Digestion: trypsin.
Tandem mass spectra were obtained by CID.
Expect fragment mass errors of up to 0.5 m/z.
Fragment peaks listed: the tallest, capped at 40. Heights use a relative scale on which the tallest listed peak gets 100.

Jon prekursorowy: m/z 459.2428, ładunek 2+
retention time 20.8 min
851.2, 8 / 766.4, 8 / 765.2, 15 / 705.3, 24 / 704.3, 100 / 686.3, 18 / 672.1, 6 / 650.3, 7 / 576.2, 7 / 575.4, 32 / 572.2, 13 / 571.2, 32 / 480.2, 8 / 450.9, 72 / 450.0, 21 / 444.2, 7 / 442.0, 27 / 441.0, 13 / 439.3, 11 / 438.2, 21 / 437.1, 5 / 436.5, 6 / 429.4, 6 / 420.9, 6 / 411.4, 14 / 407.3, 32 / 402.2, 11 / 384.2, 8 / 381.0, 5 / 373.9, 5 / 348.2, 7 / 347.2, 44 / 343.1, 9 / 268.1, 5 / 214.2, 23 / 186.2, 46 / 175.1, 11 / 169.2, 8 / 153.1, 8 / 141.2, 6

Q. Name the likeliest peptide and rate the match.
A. NVEHGLDK[+6.0201] (99%)

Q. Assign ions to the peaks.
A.
ion	m/z
y(1)	153.1
y(2)	268.1
y(4)	438.2
y(5)	575.4
y(6)	704.3
y(7) 2+	402.2
b(2)	214.2
b(3)	343.1
b(4)	480.2
b(6)	650.3
b(7)	765.2
y(6)-H2O	686.3
a(2)	186.2
prec-H2O 2+	450.0
y(5) isotope	576.2
y(6) isotope	705.3
b(7) isotope	766.4

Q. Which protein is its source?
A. Suprabasin (Sbsn, Q8CIT9), residues 82 to 89.

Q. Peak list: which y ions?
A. y1, y2, y4, y5, y6 and y7.